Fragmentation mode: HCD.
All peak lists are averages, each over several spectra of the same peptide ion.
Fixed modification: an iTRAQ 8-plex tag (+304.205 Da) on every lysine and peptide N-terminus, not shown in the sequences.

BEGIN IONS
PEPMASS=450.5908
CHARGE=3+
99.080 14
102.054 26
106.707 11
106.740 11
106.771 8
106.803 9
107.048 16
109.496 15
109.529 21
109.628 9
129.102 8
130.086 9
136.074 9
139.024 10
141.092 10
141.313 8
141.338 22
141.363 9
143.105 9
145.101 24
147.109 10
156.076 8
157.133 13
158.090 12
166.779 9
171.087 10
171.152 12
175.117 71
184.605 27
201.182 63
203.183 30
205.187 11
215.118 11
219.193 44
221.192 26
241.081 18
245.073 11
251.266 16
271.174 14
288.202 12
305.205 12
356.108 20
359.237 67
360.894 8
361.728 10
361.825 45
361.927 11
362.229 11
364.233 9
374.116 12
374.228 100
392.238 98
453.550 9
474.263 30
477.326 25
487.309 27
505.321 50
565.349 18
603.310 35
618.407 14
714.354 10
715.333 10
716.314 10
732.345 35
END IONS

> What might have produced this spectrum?
SLLEEDAIR
Confidence: confident

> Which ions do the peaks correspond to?
102.054 [imm E]; 158.090 [y1-NH3]; 175.117 [y1]; 271.174 [y2-NH3]; 288.202 [y2]; 305.205 [whole tag]; 356.108 [int. EED-H2O]; 359.237 [y3]; 374.116 [int. EED]; 392.238 [b1]; 474.263 [y4]; 477.326 [a2]; 487.309 [b2-H2O]; 505.321 [b2]; 603.310 [y5]; 618.407 [b3]; 732.345 [y6]

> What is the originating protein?
Catalase-2 (CAT2, P25819), residues 234 to 242.

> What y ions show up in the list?
y1, y2, y3, y4, y5 and y6.

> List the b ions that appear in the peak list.
b1, b2 and b3.

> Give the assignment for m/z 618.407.
The ion b3 accounts for m/z 618.407: the first 3 residues (SLL), charge 1+.